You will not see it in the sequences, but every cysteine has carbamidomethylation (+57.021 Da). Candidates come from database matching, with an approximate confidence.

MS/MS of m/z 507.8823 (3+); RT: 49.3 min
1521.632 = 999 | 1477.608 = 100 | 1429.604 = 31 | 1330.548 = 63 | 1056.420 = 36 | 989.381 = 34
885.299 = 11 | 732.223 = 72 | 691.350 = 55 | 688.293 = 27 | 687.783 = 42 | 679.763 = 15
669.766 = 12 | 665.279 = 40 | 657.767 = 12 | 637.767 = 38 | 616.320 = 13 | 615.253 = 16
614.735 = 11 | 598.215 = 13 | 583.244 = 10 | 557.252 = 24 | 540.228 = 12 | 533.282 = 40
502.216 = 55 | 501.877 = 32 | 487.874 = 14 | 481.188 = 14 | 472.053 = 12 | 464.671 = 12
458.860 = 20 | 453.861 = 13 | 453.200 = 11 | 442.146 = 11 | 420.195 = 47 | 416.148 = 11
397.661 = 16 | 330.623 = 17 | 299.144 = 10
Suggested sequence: FTCVADVGTIMNR plus a calcium ion in place of two protons (+37.947 Da), site not determined 0.90
Precursor neutral mass: 1520.625 Da
Annotated peaks:
  1521.632 prec
  732.223 b6
  502.216 prec-NH3^3+
  691.350 y6
  420.195 y3
  687.783 y12^2+
  533.282 y4
  989.381 b9
  501.877 prec-H2O^3+
  557.252 y10^2+
  458.860 y12^3+
  616.320 y5-H2O

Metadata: Protease for the digest: trypsin.